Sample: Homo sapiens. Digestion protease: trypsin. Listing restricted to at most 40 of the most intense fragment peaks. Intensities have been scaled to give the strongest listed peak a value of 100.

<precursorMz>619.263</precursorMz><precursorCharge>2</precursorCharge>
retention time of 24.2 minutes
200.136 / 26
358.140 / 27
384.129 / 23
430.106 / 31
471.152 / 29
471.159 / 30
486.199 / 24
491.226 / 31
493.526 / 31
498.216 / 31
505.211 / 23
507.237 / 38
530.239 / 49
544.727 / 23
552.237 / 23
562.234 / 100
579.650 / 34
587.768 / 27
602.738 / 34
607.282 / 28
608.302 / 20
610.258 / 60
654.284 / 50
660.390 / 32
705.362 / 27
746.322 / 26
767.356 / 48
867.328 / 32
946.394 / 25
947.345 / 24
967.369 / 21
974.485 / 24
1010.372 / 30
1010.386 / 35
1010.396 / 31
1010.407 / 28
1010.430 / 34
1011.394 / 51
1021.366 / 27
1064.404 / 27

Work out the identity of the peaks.
507.237 = y5; 654.284 = y6 +M[+15.9949]; 767.356 = y7 +L; 1010.386 = y8 +Y[+79.9663]; 562.234 = y9++ +I; 471.159 = b3 +NIY[+79.9663]; 947.345 = b7; 530.239 = y9-CH4SO++; 200.136 = a2; 610.258 = prec-H2O++

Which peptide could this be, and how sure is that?
NIY[+79.9663]LM[+15.9949]DTSGK (99%)

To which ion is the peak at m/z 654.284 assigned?
The signal at m/z 654.284 corresponds to y6, namely the last 6 residues (MDTSGK), charge 1+.